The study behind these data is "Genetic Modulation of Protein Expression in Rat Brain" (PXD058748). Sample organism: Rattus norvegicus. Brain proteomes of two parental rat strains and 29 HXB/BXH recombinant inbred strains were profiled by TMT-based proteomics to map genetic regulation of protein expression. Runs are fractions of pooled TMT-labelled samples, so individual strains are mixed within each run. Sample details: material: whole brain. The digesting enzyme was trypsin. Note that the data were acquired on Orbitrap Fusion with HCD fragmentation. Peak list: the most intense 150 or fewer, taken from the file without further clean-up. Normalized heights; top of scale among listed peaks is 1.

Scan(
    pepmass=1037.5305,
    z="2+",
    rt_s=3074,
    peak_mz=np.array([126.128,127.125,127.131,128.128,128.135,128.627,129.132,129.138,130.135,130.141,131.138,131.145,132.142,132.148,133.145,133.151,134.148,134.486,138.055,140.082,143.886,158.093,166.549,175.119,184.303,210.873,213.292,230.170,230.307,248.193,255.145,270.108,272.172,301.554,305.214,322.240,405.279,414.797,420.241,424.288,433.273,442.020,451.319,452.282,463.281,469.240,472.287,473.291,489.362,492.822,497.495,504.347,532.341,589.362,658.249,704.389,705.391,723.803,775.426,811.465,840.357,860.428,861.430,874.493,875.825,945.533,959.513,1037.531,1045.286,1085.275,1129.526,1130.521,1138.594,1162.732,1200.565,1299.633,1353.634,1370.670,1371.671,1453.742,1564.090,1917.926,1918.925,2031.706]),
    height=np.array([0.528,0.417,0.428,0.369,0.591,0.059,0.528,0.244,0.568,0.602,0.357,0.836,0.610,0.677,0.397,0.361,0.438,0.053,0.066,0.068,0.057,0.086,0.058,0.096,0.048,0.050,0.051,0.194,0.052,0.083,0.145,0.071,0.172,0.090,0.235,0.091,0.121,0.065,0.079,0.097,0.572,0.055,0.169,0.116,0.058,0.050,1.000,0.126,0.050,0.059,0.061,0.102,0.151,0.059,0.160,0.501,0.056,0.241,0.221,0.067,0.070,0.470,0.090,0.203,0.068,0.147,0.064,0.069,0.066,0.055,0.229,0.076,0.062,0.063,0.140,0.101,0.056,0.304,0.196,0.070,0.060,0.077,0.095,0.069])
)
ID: [TMTpro]-QVGDAVAPGDC[Carbamidomethyl]LDSIPR (confident)
Mods: a TMTpro tag on the N-terminus and carbamidomethylation on C11
Precursor mass error: -1.0 ppm
Intensity explained: 82%
Cleavages seen: 11 of 16
Peak assignments:
175.119,y1
272.172,y2
472.287,y4
860.428,y7
1129.526,y10
1200.565,y11
1299.633,y12
1370.670,y13
433.273,b1
532.341,b2
589.362,b3
704.389,b4
775.426,b5
874.493,b6
945.533,b7
158.093,y1-NH3
255.145,y2-NH3
1353.634,y13-NH3
405.279,a1
504.347,a2
1037.531,parent++
270.108,internal PGD
658.249,internal PGDC[Carbamidomethyl]LD
305.214,tag ion
126.128,reporter
127.125,reporter
127.131,reporter
128.128,reporter
128.135,reporter
129.132,reporter
129.138,reporter
130.135,reporter
130.141,reporter
131.138,reporter
131.145,reporter
132.142,reporter
132.148,reporter
133.145,reporter
133.151,reporter
134.148,reporter
473.291,y4 M+1
705.391,b4 M+1
861.430,y7 M+1
1130.521,y10 M+1
1371.671,y13 M+1